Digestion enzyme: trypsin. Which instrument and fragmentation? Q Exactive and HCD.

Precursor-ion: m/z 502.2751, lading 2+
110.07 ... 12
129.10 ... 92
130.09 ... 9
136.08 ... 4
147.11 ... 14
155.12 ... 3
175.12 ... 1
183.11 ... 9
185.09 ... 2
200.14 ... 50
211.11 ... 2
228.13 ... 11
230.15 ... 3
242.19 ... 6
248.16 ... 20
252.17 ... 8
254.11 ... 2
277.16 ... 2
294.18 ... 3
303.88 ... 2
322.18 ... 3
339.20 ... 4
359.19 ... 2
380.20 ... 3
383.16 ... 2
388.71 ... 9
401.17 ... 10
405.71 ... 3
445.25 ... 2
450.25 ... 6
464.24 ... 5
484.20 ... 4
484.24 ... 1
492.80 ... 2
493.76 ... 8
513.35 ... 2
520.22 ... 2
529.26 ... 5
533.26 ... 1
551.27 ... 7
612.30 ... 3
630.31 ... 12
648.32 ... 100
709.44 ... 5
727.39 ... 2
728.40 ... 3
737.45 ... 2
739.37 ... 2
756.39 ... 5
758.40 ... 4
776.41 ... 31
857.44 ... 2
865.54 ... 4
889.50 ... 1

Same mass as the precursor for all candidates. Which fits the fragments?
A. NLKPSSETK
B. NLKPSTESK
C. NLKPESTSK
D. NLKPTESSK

Option A. Count of matched b and y ions: 12 for A, 10 for B, 9 for C and 9 for D.

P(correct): 99%
Fragment assignments: 648.32 [y6], 129.10 [y1-H2O], 200.14 [a2], 776.41 [y7], 248.16 [y2], 147.11 [y1], 630.31 [y6-H2O], 228.13 [b2], 401.17 [int. PSSE], 130.09 [y1-NH3], 388.71 [y7^2], 493.76 [parent-NH3^2], 551.27 [y5], 242.19 [int. LK], 464.24 [y4], 756.39 [b7], 339.20 [b3-NH3], 758.40 [y7-H2O], 230.15 [y2-H2O], 728.40 [a7], 380.20 [y7-NH3^2], 185.09 [int. PS], 445.25 [y8^2], 359.19 [y3-H2O], 211.11 [b2-NH3], 857.44 [b8], 533.26 [y5-H2O], 889.50 [y8]